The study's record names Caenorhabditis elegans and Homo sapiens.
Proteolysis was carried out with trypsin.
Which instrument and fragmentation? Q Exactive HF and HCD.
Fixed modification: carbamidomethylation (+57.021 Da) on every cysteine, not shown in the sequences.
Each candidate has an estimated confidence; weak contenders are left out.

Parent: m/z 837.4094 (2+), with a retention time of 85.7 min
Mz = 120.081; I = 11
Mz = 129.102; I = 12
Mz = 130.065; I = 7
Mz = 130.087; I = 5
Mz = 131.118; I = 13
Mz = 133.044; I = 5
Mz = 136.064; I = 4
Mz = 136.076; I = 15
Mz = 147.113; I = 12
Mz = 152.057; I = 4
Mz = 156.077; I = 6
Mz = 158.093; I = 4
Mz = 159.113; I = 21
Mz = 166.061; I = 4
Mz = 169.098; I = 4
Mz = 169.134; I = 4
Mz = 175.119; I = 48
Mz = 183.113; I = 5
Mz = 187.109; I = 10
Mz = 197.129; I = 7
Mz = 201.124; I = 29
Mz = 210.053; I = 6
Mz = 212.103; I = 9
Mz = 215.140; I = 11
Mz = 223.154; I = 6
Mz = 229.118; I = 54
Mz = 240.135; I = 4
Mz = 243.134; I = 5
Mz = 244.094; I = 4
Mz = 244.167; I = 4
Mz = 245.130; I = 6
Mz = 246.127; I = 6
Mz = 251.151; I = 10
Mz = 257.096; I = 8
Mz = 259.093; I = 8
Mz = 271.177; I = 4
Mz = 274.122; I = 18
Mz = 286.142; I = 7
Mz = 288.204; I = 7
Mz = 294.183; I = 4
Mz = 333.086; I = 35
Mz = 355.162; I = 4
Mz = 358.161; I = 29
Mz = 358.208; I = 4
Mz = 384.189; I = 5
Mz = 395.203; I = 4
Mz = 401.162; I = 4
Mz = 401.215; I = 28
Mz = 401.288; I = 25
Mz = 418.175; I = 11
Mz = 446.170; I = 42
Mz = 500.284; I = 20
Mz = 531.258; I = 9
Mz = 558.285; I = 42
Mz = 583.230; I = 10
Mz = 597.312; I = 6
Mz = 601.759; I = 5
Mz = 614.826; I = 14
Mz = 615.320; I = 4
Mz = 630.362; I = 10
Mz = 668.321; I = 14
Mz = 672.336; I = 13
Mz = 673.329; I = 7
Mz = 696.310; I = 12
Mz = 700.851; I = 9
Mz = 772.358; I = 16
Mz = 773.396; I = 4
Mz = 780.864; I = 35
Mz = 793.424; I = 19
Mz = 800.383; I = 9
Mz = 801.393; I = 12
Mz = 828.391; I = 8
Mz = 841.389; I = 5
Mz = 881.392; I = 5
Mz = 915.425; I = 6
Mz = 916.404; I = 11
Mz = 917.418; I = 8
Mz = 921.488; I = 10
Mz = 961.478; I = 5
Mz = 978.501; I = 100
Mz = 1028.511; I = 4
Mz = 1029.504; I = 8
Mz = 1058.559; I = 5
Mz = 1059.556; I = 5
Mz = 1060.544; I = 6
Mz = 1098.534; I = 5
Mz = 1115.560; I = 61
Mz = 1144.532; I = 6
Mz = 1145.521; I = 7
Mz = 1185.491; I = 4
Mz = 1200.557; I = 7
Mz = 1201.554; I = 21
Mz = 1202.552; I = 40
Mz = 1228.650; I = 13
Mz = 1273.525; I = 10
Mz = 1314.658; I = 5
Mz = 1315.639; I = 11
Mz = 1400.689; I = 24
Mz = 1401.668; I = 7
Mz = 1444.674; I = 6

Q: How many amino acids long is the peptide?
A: Residue count: 14.

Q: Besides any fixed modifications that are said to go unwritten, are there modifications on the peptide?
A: No.

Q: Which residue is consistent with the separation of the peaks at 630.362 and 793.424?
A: Gap: 163.062 | Match: tyrosine (Y) | Residue mass: 163.063

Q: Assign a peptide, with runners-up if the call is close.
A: ICGDIHGQYNDLLR [99%]

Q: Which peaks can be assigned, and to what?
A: 133.044 [imm(C(cam))]; 136.076 [imm(Y)]; 158.093 [y1-NH3]; 175.119 [y1]; 223.154 [internal-IH-CO]; 246.127 [a2]; 251.151 [internal-IH]; 271.177 [y2-NH3]; 274.122 [b2]; 286.142 [internal-GDI]; 288.204 [y2]; 333.086 [internal-CGD]; 401.288 [y3]; 418.175 [a4]; 446.170 [b4]; 558.285 [y9²⁺]; 614.826 [y10²⁺]; 630.362 [y5]; 668.321 [a6]; 672.336 [y11²⁺]; 696.310 [b6]; 700.851 [y12²⁺]; 772.358 [y13-NH3²⁺]; 780.864 [y13²⁺]; 793.424 [y6]; 881.392 [b8]; 921.488 [y7]; 961.478 [y8-NH3]; 978.501 [y8]; 1098.534 [y9-NH3]; 1115.560 [y9]; 1228.650 [y10]; 1273.525 [b11]; 1400.689 [y12]
Probable second peptide in the scan: VEEIGDLDQGDVPER, 2+, precursor 835.90. Ions: 229.118 [b2]; 358.161 [b3]; 401.215 [y3]; 500.284 [y4]; 1200.557 [y11]